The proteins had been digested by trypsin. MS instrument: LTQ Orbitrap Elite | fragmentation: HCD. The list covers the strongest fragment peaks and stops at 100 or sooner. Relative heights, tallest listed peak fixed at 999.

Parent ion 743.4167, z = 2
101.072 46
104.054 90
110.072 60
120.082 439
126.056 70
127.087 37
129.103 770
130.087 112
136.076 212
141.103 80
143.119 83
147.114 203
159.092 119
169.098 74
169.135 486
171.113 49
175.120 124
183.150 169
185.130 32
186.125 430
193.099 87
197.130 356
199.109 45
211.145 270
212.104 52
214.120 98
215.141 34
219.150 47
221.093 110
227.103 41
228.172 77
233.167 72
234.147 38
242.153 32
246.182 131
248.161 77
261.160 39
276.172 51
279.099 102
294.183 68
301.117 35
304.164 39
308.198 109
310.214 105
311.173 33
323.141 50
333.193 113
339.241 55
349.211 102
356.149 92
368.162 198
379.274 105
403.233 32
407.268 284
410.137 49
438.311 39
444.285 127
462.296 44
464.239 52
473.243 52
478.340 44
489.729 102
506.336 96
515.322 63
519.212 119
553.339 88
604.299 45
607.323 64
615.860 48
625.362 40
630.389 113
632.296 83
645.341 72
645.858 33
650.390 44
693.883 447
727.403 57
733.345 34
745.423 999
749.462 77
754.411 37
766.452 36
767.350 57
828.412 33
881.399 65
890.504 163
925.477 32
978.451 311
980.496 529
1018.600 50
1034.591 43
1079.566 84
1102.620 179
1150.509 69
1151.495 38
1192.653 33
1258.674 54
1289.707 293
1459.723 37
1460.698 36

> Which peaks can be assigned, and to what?
y1 +K (147.114) | y2 +T (248.161) | y3 +T (349.211) | y4 +I (462.296) | y5 +Y (625.362) | y6 +E (754.411) | y8 +PE (980.496) | y9 +V (1079.566) | y10 +L (1192.653) | y11 +P (1289.707) | y12(2+) +P (693.883) | b2 +VP (197.130) | b3 +P (294.183) | b4 +L (407.268) | b5 +V (506.336) | y1-H2O (129.103) | y1-NH3 (130.087) | y4-H2O (444.285) | b3-H2O (276.172) | a2 (169.135) | a4 (379.274) | a5 (478.340) | PPL internal (308.198) | PLV internal (310.214) | PEE internal (356.149) | PEEY internal (519.212) | PEEYI internal (632.296) | PEEYIT internal (733.345) | immonium Y (136.076)

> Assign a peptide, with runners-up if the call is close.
{"VPPLVPEEYITTK": "99%"}

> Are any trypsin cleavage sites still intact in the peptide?
Missed sites: 0.